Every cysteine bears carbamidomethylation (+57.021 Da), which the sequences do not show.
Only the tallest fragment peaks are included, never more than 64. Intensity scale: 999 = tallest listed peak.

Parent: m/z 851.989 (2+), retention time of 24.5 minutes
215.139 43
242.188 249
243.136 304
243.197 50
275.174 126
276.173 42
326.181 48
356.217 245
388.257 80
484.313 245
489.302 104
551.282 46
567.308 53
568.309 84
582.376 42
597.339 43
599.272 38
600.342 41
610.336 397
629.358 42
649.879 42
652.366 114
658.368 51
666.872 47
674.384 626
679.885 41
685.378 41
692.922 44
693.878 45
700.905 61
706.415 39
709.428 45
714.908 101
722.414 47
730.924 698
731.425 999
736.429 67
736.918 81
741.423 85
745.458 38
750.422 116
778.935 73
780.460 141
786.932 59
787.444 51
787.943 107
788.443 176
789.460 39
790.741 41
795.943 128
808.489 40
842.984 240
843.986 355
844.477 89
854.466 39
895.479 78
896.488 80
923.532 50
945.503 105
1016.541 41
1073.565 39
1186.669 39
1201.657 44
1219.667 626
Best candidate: IEIKPQVDKYTIAGK
Assignment confidence: very high
Molecular formula: C78H131N19O23
Calculated monoisotopic mass: 1701.9665 Da
Bond coverage: 12 of 14
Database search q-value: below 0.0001
Neutral mass: 1701.963 Da
Fragment assignments: 731.425 [y13(2+) M+1], 730.924 [y13(2+)], 674.384 [y12(2+)], 1219.667 [y11], 610.336 [y11(2+)], 243.136 [b2], 242.188 [int. IK], 356.217 [b3], 484.313 [b4], 842.984 [precursor-H2O(2+)], 780.460 [y7], 275.174 [y3], 750.422 [b13(2+)], 652.366 [y6], 489.302 [y5], 714.908 [b12(2+)], 741.423 [b13-H2O(2+)], 568.309 [int. PQVDK], 896.488 [y8 M+1], 388.257 [y4], 895.479 [y8], 778.935 [b14(2+)], 786.932 [y14-NH3(2+)], 658.368 [b11(2+)], 923.532 [b8], 722.414 [y13-NH3(2+)], 709.428 [b6], 1201.657 [y11-H2O], 215.139 [a2], 808.489 [b7]

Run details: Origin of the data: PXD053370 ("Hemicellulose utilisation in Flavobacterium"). The sample was obtained from Flavobacterium sp. F52. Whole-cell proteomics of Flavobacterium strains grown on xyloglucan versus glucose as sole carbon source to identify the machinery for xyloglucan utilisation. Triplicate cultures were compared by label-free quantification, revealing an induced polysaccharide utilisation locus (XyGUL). Experimental condition: material: whole cells; medium: minimal A medium with glucose. Digest: trypsin. The instrument was Orbitrap Fusion.